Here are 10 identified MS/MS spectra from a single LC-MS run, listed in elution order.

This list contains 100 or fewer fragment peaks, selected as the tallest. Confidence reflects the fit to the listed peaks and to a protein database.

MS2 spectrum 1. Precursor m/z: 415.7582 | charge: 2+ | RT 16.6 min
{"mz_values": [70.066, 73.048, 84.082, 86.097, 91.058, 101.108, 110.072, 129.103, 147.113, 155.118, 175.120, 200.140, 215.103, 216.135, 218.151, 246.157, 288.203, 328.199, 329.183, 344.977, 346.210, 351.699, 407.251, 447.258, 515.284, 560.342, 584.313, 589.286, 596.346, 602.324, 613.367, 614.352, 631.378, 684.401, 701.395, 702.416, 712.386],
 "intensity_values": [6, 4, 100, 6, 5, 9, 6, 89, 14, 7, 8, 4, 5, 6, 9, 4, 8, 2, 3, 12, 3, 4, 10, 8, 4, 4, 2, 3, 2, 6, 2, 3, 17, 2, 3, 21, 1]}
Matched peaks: y1 at 147.113 | y2 at 218.151 | y3 at 346.210 | y4 at 447.258 | y5 at 560.342 | y6 at 631.378 | y7 at 702.416 | b2 at 200.140 | b6 at 613.367 | b7 at 684.401 | y1-H2O at 129.103 | y3-H2O at 328.199 | y3-NH3 at 329.183 | y6-NH3 at 614.352 | b6-NH3 at 596.346 | a1 at 101.108 | precursor-NH3^2 at 407.251 | imm. K-NH3 at 84.082 | imm. L/I at 86.097
Interpretation: KAALTQAK
Est. probability: 99%
Lower-ranked matches: none

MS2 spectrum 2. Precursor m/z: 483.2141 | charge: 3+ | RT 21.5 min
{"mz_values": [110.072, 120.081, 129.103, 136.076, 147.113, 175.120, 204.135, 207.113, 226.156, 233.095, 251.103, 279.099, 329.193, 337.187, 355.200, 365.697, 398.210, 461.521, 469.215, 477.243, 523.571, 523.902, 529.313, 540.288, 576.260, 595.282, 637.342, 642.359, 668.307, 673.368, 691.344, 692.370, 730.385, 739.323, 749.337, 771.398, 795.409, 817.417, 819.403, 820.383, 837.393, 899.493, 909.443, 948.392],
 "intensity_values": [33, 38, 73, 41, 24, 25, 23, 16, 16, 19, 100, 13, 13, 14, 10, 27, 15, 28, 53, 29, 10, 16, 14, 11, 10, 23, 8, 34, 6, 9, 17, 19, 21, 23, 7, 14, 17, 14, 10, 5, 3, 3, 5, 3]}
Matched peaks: y1 at 147.113 | y2 at 204.135 | y7 at 795.409 | y7^2 at 398.210 | b2 at 279.099 | y1-H2O at 129.103 | a2 at 251.103 | imm. H at 110.072 | imm. Y at 136.076
Interpretation: DYEMNPNHKDGK
Est. probability: 90%
Lower-ranked matches: none

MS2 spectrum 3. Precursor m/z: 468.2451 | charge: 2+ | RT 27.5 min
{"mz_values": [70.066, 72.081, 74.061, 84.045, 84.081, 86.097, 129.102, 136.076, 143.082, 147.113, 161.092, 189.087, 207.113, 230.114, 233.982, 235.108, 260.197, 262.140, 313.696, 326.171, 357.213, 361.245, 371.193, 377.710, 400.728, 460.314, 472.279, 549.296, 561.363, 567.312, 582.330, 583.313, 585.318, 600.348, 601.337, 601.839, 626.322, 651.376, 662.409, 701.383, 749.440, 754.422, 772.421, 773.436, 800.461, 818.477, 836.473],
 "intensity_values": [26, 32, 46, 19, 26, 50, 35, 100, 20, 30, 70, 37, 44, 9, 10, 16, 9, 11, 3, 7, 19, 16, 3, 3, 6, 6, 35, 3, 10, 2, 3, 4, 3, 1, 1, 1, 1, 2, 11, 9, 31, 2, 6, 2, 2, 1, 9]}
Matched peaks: y1 at 147.113 | y2 at 262.140 | y4 at 472.279 | y6 at 701.383 | y7 at 772.421 | b2 at 235.108 | y1-H2O at 129.102 | y3-H2O at 357.213 | y5-H2O at 582.330 | y5-NH3 at 583.313 | y7-H2O^2 at 377.710 | a2 at 207.113 | internal TQ at 230.114 | internal PLD at 326.171 | imm. P at 70.066 | imm. T at 74.061 | imm. Q-NH3 at 84.045 | imm. K-NH3 at 84.081 | imm. L/I at 86.097 | imm. Y at 136.076
Interpretation: YATQPLDK
Est. probability: 99%
Lower-ranked matches: none

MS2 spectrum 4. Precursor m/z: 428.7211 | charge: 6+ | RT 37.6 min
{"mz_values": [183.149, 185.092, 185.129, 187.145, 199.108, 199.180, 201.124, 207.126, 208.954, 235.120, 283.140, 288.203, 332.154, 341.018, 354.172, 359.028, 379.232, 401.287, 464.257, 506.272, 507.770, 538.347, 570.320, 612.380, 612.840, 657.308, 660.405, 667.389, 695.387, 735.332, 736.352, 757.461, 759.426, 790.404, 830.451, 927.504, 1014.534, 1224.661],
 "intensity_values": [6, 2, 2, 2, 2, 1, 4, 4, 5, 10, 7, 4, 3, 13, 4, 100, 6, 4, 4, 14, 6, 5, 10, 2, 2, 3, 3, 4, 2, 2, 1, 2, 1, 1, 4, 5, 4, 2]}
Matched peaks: y2 at 288.203 | y3 at 401.287 | y4 at 538.347 | y5 at 667.389 | y6 at 830.451 | y7 at 927.504 | y7^2 at 464.257 | y8 at 1014.534 | y8^2 at 507.770 | y10 at 1224.661 | y10^2 at 612.840 | b2 at 185.092
Interpretation: SPHSTVPEHHPHPISPYEHLLR
Est. probability: 90%
Lower-ranked matches: none

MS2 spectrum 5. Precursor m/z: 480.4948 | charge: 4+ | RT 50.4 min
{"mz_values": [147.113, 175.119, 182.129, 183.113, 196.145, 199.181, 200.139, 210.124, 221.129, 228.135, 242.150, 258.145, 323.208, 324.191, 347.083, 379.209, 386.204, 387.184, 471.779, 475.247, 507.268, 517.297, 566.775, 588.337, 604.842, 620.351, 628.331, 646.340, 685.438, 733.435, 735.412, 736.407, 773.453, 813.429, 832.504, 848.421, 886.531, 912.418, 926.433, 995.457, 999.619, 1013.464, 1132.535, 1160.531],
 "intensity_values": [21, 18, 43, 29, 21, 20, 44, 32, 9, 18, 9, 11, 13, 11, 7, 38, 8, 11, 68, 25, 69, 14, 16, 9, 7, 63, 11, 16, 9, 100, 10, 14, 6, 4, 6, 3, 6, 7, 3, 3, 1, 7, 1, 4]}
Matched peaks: y1 at 147.113 | y4 at 517.297 | y5 at 646.340 | b7 at 926.433 | b8 at 1013.464 | b9 at 1160.531 | y2-H2O at 258.145 | y3-H2O at 386.204 | y3-NH3 at 387.184 | y5-H2O at 628.331 | b8-H2O at 995.457 | a2 at 221.129 | a9 at 1132.535
Interpretation: FTKDRYDSFIELQEK
Est. probability: 90%
Lower-ranked matches: none

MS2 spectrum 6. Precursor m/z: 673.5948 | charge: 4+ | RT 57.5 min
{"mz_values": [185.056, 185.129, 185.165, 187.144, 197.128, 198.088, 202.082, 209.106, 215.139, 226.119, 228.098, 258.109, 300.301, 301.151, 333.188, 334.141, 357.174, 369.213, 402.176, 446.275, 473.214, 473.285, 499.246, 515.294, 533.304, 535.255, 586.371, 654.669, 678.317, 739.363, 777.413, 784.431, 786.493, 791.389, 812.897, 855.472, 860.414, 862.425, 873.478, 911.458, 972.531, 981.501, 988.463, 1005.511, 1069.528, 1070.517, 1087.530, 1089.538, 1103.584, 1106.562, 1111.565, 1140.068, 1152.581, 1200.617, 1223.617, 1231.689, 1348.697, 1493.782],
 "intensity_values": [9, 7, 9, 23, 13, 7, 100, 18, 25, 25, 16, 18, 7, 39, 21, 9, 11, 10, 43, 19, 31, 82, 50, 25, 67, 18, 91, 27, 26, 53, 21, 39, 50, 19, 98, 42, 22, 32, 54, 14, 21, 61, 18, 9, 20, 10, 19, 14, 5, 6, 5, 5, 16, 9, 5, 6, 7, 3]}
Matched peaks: y8 at 791.389 | y9 at 862.425 | y18^2 at 981.501 | y18^3 at 654.669 | b2 at 202.082 | b3 at 301.151 | y4-H2O^2 at 209.106 | b2-NH3 at 185.056 | internal LGGE at 357.174
Interpretation: SNVLTGSAPQQDFDKLKALGGENSSK
Est. probability: 90%
Lower-ranked matches: none

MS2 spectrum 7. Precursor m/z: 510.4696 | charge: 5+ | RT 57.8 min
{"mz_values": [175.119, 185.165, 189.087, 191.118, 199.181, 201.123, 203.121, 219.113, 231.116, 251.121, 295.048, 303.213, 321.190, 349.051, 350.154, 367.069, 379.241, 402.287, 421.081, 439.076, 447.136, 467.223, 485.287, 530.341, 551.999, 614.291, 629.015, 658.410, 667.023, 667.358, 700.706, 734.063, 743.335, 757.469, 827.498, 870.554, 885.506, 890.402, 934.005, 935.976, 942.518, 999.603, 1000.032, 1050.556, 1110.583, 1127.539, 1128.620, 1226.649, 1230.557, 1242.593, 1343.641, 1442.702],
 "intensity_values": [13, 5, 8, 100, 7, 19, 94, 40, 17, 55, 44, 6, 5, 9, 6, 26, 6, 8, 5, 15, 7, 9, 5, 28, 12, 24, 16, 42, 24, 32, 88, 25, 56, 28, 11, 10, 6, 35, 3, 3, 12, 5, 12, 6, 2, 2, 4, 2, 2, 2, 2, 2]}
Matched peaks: y2 at 303.213 | y3 at 402.287 | y4 at 530.341 | y6 at 757.469 | y6^2 at 379.241 | y7 at 870.554 | y8 at 999.603 | y13^2 at 827.498 | y13^3 at 551.999 | y15^2 at 942.518 | y16^2 at 1000.032 | y16^3 at 667.023 | y17^2 at 1050.556 | y17^3 at 700.706 | b2 at 219.113 | b3 at 350.154 | y5-NH3^2 at 321.190 | y15-NH3^2 at 934.005 | a2 at 191.118 | internal VT at 201.123 | internal MV-CO at 203.121 | internal MV at 231.116 | internal TDDD at 447.136 | y16^3 13C at 667.358
Interpretation: AFMVTDDDIRKQEELVQQVRK
Est. probability: 99%
Lower-ranked matches: none
Apparently also in the isolation window: MFEFYER (2+), giving y1 at 175.119 | y3 at 467.223 | y4 at 614.291 | y5 at 743.335 | y6 at 890.402

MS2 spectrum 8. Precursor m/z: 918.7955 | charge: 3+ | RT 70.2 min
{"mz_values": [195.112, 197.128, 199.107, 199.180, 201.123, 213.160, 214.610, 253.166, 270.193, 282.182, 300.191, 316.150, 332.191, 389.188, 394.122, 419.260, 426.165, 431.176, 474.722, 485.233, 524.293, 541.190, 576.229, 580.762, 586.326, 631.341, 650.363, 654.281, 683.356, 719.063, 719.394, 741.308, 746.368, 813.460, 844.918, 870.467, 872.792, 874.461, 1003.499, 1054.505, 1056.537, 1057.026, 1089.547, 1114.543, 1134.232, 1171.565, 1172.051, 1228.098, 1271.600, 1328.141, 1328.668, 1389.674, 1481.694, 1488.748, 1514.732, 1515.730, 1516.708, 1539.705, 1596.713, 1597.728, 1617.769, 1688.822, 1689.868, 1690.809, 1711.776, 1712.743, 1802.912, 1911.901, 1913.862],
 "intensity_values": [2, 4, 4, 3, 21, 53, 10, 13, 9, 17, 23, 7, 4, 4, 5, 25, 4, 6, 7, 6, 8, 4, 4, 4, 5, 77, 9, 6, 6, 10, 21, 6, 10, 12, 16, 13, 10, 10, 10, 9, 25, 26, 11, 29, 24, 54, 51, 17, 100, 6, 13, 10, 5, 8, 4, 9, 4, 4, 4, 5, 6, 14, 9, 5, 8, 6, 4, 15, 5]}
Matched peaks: y4 at 419.260 | y6 at 631.341 | y7 at 746.368 | y8 at 874.461 | y9 at 1003.499 | y12 at 1389.674 | y13 at 1488.748 | y14 at 1617.769 | y15 at 1688.822 | y15^2 at 844.918 | y18^2 at 1056.537 | y20^2 at 1171.565 | y21^2 at 1228.098 | y22^2 at 1271.600 | y23^2 at 1328.141 | b2 at 213.160 | b3 at 300.191 | y10-H2O at 1114.543 | b3-H2O at 282.182 | internal LS at 201.123 | internal SLD at 316.150 | internal DDY at 394.122 | internal DYF at 426.165 | internal SLDD at 431.176 | internal PDSGK at 485.233 | internal DDYF at 541.190
Interpretation: VLSLDDYFIAEVEKEEKDPDSGKK
Est. probability: 99%
Lower-ranked matches: none

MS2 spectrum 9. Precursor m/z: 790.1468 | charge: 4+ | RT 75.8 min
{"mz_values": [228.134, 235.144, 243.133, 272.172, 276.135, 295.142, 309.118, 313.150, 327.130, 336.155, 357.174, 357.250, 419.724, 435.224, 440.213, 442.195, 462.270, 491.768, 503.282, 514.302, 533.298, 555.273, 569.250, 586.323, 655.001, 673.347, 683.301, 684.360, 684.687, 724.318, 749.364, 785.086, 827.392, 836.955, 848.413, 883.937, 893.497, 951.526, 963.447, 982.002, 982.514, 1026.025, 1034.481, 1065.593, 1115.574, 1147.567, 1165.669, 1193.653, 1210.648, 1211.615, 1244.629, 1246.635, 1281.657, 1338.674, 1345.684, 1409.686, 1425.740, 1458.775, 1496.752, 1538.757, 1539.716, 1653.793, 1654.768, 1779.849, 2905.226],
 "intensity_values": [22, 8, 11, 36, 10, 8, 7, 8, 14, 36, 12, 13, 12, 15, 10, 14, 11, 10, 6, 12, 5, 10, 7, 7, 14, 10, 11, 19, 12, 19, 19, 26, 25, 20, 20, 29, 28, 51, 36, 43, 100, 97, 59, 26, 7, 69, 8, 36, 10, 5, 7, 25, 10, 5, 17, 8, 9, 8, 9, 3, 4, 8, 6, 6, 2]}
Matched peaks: y2 at 272.172 | y4 at 514.302 | y8 at 982.514 | y8^2 at 491.768 | y10 at 1210.648 | y12 at 1425.740 | y13 at 1496.752 | y18^2 at 1026.025 | y18^3 at 684.360 | b2 at 228.134 | b3 at 357.174 | y21-NH3^2 at 1211.615 | internal PSQ-H2O at 295.142 | internal PSQ at 313.150 | internal TSF at 336.155 | internal PSQE at 442.195 | internal PSQEL at 555.273
Interpretation: NLESSTSFQIPSQELASQIDPQKDIEPR
Est. probability: 90%
Lower-ranked matches: none

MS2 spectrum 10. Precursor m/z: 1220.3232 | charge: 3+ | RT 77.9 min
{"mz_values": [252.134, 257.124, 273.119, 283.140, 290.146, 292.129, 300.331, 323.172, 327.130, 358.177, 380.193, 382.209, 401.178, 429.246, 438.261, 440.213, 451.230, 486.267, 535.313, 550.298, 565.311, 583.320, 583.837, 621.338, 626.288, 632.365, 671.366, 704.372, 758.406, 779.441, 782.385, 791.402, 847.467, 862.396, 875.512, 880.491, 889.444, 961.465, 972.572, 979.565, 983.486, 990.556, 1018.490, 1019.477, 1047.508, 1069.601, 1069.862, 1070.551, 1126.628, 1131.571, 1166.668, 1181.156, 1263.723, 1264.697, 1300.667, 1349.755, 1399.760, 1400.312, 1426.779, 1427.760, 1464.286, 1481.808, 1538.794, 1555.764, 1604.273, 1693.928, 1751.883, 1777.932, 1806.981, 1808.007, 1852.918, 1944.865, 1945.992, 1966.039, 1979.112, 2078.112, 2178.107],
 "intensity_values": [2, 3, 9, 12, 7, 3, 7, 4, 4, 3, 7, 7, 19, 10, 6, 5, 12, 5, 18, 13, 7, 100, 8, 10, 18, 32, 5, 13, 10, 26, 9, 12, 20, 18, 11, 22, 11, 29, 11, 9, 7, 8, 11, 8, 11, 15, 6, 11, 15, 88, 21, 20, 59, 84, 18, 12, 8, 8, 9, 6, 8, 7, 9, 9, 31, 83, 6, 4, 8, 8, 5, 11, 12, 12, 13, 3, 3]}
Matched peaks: y4 at 429.246 | y5 at 486.267 | y6 at 583.320 | y8 at 779.441 | y9 at 880.491 | y10 at 979.565 | y11 at 1126.628 | y16 at 1693.928 | y16^2 at 847.467 | y19 at 1979.112 | y25^2 at 1264.697 | y27^2 at 1349.755 | b8 at 862.396 | b9 at 961.465 | b10 at 1018.490 | b11 at 1131.571 | b16^2 at 791.402 | b18 at 1751.883 | b20 at 1966.039 | b22 at 2178.107 | b7-H2O^2 at 358.177 | b16-H2O^2 at 782.385 | internal PGP at 252.134 | internal APN at 283.140 | internal PDN at 327.130 | internal PAPN at 380.193 | internal PNAV at 382.209 | internal LPDN at 440.213 | internal PAPNA at 451.230 | internal PAPNAV at 550.298
Interpretation: LEMSGSKEVGIPAPNAVATLPDNIKFVTPVPGPQGK
Est. probability: 90%
Lower-ranked matches: none

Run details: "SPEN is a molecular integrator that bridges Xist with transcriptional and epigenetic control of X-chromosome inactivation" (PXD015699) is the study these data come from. Sample organism: Mus musculus. Sample conditions: material: nuclear extract; extract: GFP-trap immunoprecipitate. The digest was prepared with trypsin. Instrument used: Q Exactive HF-X. Fragmentation used: HCD.